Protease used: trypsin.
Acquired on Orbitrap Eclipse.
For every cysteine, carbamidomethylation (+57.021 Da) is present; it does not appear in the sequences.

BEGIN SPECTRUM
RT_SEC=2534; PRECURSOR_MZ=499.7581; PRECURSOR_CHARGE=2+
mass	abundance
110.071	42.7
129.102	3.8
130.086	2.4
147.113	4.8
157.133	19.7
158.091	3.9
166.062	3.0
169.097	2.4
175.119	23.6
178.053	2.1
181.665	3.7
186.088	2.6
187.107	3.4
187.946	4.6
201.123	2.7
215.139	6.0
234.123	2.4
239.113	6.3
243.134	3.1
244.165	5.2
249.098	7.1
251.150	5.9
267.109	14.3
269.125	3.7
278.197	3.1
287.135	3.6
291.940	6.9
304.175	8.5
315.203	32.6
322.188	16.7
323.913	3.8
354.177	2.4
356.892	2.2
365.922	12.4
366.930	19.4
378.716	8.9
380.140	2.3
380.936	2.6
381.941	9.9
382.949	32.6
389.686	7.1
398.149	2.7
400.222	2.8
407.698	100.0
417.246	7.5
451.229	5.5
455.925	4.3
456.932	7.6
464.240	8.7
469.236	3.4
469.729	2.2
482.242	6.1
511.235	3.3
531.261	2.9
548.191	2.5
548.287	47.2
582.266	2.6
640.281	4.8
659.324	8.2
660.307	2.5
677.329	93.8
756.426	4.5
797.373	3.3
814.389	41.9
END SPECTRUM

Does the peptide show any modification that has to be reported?
No.

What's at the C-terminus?
Arginine, written R.

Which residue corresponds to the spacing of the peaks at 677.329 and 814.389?
The spacing of 137.060 matches histidine (H), whose residue mass is 137.059.

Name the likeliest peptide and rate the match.
ALHEMLER
P(correct): 99%

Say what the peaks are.
imm. H 110.071
a2 157.133
y1-NH3 158.091
y1 175.119
int LE-CO 215.139
int HE-CO 239.113
int LE 243.134
int HE-H2O 249.098
int LH 251.150
int HE 267.109
y2-NH3 287.135
b3-H2O 304.175
b3 322.188
int HEM-H2O 380.140
int HEM 398.149
y3-NH3 400.222
y6++ 407.698
y3 417.246
b4 451.229
y7++ 464.240
int LHEM 511.235
y4-NH3 531.261
y4 548.287
b5 582.266
y5-H2O 659.324
y5-NH3 660.307
y5 677.329
y6 814.389

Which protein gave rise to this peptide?
Adenylate kinase (adk, P9WKF5), residues 95 to 102.

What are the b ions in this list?
b3, b4 and b5.

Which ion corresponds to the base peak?
That peak, m/z 407.698, is y6++: the last 6 residues (HEMLER), charge 2+.